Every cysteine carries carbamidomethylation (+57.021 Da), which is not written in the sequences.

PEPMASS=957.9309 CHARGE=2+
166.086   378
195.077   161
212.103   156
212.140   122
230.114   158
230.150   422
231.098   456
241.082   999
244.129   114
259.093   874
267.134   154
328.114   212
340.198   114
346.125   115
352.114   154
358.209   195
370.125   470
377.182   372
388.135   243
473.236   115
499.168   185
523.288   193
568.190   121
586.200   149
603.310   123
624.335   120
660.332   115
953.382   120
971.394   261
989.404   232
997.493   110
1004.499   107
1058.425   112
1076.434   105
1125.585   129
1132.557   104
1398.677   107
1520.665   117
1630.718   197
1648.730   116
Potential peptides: {"EEEESADKASSQTKQTF": 0.99}
PTMs: none
Theoretical neutral mass: 1913.8490 Da
Mass error: -0.9 ppm
Share of listed intensity explained: 87%
Bonds covered: 12 of 16
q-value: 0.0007
Observed mass: 1913.847 Da
Order taken from the database: S5-D7, S11-Q12
What each peak is:
166.086   378 = y1
195.077   161 = ?
212.103   156 = int. QT-H2O
212.140   122 = int. TK-H2O
230.114   158 = int. QT
230.150   422 = int. TK
231.098   456 = a2
241.082   999 = b2-H2O
244.129   114 = int. DK
259.093   874 = b2
267.134   154 = y2
328.114   212 = int. EES-H2O
340.198   114 = int. QTK-H2O
346.125   115 = int. EES
352.114   154 = ?
358.209   195 = int. QTK
370.125   470 = b3-H2O
377.182   372 = y3-H2O
388.135   243 = b3
473.236   115 = ?
499.168   185 = b4-H2O
523.288   193 = y4
568.190   121 = ?
586.200   149 = b5-H2O
603.310   123 = ?
624.335   120 = y5
660.332   115 = ?
953.382   120 = ?
971.394   261 = b9-H2O
989.404   232 = b9
997.493   110 = y9
1004.499   107 = ?
1058.425   112 = b10-H2O
1076.434   105 = b10
1125.585   129 = y10
1132.557   104 = ?
1398.677   107 = y13
1520.665   117 = b14
1630.718   197 = b15-H2O
1648.730   116 = b15

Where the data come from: The sample was sourced from Caenorhabditis elegans. Proteolytic enzyme: chymotrypsin.